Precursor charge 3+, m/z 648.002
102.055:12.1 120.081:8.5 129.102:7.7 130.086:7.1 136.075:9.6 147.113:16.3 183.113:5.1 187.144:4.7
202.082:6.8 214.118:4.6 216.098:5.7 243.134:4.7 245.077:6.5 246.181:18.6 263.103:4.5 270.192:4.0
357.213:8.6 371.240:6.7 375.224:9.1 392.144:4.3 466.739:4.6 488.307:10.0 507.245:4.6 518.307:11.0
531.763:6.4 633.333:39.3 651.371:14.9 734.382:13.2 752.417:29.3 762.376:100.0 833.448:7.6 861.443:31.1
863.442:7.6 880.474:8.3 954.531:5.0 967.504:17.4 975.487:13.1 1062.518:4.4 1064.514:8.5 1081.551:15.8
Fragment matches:
102.055  imm E
120.081  imm F
129.102  y1-H2O+
130.086  y1-NH3+
136.075  imm Y
147.113  y1+
202.082  internal NS
214.118  internal VN
216.098  internal SQ
243.134  internal LE
245.077  internal DE
246.181  y2+
263.103  internal FD
270.192  b2+
357.213  y3-H2O+
371.240  b3+
375.224  y3+
392.144  internal FDE
488.307  y4+
507.245  internal TYLE
518.307  b4+
531.763  b9++
633.333  b5+
651.371  y5+
734.382  a6+
752.417  y6+
762.376  b6+
833.448  a7+
861.443  b7+
863.442  y7-NH3+
880.474  y7+
967.504  y8+
975.487  b8+
1062.518  b9+
1064.514  y9-NH3+
1081.551  y9+
Matches:
1. RLTFDEVNSQTYLEVK, probability 99%
PTMs: none; Chemical formula: C86H136N22O29; Monoisotopic mass: 1940.9844 Da; Bond coverage: 14 of 15; Organism: Marchantia polymorpha; Precursor neutral mass: 1940.984 Da

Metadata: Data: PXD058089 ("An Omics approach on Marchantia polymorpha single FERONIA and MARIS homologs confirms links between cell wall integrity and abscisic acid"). Sample from Marchantia polymorpha. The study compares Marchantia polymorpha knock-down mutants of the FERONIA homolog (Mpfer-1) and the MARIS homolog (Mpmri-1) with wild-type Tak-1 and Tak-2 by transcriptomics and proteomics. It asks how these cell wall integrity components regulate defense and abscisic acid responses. Recorded for this sample: run type: fraction series; material: thallus with rhizoids; pooled conditions: Tak-1, Tak-2, Mpfer-1, Mpmri-1; extract: strong cation exchange fractionation; fraction: SCX fraction 8. Proteins were cut into peptides with trypsin. MS2 spectra: HCD, acquired on Q Exactive Plus.